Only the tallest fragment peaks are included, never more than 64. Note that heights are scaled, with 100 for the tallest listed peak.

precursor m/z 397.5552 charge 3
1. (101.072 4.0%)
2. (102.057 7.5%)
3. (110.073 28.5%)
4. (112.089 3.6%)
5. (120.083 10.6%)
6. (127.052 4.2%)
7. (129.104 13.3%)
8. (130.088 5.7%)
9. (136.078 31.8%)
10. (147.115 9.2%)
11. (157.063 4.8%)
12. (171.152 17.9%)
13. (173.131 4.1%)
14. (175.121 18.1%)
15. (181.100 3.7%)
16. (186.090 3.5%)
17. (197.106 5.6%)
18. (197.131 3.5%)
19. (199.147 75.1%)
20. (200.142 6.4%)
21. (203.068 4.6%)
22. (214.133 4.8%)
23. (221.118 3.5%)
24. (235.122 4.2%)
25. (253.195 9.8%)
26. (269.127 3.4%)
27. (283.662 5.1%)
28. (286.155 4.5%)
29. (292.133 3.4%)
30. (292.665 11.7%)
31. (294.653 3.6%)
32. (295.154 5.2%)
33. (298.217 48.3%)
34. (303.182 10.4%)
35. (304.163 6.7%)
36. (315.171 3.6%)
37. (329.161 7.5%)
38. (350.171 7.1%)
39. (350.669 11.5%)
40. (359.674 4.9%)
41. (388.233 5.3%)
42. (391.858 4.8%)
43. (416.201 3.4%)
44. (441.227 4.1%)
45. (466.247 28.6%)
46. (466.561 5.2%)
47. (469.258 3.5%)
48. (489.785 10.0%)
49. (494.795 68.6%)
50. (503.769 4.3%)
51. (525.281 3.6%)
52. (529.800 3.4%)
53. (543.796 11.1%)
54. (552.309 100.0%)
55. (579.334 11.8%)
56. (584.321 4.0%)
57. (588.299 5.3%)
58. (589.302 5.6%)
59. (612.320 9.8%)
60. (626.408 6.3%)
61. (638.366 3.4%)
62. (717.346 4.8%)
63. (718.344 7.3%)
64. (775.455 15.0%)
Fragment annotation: 101.07 immonium Q, 112.09 immonium R-NH3, 136.08 immonium Y, 175.12 y1, 197.13 PV internal, 203.07 b2, 214.13 GR internal, 286.16 y2-NH3, 292.13 YQ internal, 303.18 y2, 329.16 N[+0.9840]GR internal, 388.23 y6 2+, 466.25 y3, 494.80 y8 2+, 543.80 y9-NH3 2+, 552.31 y9 2+, 579.33 y4, 584.32 a6, 612.32 b6, 775.46 y6
Interpretation: SN[+0.9840]GRPVLYQR
Assignment confidence: almost certain
Precursor mass error: +19.6 ppm; Explained intensity: 46%; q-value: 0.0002; Precursor neutral mass: 1189.644 Da

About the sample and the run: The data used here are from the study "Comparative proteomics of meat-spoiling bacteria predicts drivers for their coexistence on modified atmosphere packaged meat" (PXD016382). The protease used was trypsin. Data were collected with HCD fragmentation on Q Exactive HF-X.